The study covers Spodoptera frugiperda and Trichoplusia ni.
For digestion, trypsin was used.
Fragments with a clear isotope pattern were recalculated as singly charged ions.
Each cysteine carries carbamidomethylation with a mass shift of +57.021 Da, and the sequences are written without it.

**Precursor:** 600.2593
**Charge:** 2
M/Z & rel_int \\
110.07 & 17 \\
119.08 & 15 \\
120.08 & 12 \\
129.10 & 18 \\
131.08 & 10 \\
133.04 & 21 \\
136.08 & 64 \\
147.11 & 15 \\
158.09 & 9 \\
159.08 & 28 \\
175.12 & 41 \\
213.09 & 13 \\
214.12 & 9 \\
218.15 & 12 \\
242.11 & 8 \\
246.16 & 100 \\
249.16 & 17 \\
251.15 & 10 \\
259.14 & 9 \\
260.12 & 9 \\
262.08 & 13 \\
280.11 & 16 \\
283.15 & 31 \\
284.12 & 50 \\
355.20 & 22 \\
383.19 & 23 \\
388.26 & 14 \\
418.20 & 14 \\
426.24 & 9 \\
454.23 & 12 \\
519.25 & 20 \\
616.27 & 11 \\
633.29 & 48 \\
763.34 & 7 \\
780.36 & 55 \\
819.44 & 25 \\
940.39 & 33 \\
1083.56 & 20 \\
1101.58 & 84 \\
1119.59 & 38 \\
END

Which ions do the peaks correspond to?
175.12 → y1 +R
246.16 → y2 +A
418.20 → y4 +GD
519.25 → y5 +T
633.29 → y6 +N
780.36 → y7 +F
940.39 → y8 +C
159.08 → b2 +TG
260.12 → b3 +T
158.09 → y1-NH3
616.27 → y6-NH3
763.34 → y7-NH3
242.11 → b3-H2O
131.08 → a2
262.08 → internal TC
120.08 → immonium F
133.04 → immonium C(cam)

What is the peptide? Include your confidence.
TGTCFNTGDAR
Match probability: 99%